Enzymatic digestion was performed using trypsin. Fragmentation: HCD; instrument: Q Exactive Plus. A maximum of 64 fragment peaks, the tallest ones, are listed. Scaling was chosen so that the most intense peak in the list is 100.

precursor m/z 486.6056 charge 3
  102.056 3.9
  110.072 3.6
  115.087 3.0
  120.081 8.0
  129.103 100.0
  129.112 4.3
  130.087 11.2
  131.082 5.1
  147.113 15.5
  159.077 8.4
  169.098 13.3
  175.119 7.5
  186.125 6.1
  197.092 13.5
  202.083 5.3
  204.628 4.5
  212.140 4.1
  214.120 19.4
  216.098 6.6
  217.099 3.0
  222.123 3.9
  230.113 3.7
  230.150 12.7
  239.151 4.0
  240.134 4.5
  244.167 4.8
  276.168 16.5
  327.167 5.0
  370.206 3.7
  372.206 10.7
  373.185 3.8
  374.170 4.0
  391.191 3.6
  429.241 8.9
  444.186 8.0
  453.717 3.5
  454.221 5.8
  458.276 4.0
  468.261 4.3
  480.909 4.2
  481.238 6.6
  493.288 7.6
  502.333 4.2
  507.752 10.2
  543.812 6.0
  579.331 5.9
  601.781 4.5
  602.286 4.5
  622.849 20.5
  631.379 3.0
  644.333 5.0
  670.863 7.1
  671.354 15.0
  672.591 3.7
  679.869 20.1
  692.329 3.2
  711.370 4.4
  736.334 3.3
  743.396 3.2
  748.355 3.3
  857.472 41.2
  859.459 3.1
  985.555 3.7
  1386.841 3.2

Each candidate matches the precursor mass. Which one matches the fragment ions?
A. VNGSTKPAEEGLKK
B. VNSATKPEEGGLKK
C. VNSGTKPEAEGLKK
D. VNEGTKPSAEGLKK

Answer: B
b and y ions matched to peaks: 4 for A, 11 for B, 5 for C and 4 for D.

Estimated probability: 99%
Peak identities: y1 = 147.113 | y5 = 502.333 | y6 = 631.379 | y8 = 857.472 | y8++ = 429.241 | y9++ = 493.288 | y10++ = 543.812 | y11++ = 579.331 | y12++ = 622.849 | y13++ = 679.869 | b2 = 214.120 | y1-H2O = 129.103 | y1-NH3 = 130.087 | y7-NH3 = 743.396 | y7-NH3++ = 372.206 | y13-H2O++ = 670.863 | y13-NH3++ = 671.354 | b2-NH3 = 197.092 | a2 = 186.125 | int. NSAT = 374.170 | immonium E = 102.056